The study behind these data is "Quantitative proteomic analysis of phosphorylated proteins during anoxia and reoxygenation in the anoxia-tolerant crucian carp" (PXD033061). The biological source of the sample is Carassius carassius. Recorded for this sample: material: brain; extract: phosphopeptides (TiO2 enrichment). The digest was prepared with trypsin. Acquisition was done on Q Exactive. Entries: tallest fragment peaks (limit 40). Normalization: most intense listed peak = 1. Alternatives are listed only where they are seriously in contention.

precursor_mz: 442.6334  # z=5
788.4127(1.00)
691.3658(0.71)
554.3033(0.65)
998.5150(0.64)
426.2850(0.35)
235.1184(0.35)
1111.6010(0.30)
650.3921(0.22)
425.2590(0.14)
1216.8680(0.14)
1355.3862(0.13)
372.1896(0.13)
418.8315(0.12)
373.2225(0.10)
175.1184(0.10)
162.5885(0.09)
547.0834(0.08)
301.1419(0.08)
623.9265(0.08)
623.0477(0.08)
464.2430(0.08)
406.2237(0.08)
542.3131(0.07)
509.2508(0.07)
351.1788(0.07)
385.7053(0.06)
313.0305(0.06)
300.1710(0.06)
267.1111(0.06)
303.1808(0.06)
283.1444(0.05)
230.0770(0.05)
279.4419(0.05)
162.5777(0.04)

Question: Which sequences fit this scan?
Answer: NKEHPHLAALYFPHELHR, near certain

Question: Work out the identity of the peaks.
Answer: {"y1": 175.1184, "int(HP)": 235.1184, "int(EH)": 267.1111, "b3": 372.1896, "y6-H2O++": 385.7053, "y3": 425.2590, "b8++": 464.2430, "b4": 509.2508, "y4": 554.3033, "y5": 691.3658, "y6": 788.4127, "b9": 998.5150, "b10": 1111.6010}

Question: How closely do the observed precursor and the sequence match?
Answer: The theoretical m/z is 442.6341, which gives an error of -1.6 ppm.